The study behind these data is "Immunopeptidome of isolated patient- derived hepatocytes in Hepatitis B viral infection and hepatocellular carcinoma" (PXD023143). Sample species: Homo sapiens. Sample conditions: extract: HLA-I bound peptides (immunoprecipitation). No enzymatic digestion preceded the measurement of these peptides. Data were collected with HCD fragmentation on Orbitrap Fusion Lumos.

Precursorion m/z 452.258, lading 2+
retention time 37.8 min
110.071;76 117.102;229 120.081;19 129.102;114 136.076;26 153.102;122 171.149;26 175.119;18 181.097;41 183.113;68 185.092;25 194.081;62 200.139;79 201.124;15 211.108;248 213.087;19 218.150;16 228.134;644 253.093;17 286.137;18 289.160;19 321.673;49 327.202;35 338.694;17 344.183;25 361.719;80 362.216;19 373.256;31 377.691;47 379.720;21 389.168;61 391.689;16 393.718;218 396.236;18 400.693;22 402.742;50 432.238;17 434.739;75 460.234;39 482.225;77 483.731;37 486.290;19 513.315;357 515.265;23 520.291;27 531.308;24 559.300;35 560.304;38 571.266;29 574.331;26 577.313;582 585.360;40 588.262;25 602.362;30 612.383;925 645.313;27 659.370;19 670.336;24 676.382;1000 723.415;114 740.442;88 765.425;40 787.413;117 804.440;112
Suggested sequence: VQVGM(ox)RVV (prob. 99%)
Mods: oxidation on M5 | Calculated mass: 902.5008 Da | Precursor neutral mass: 902.501 Da
Marked peaks:
| m/z | ion |
|---|---|
| 676.382 | y6 |
| 612.383 | y6-CH4SO |
| 228.134 | b2 |
| 577.313 | y5 |
| 513.315 | y5-CH4SO |
| 211.108 | b2-NH3 |
| 393.718 | b7(2+) |
| 787.413 | y7-NH3 |
| 804.440 | y7 |
| 740.442 | y7-CH4SO |
| 200.139 | a2 |
| 460.234 | internal VGM(ox)R |
| 327.202 | b3 |
| 373.256 | y3 |
| 520.291 | y4 |
| 344.183 | b6(2+) |
| 670.336 | b6-NH3 |
| 289.160 | y5(2+) |
| 338.694 | y6(2+) |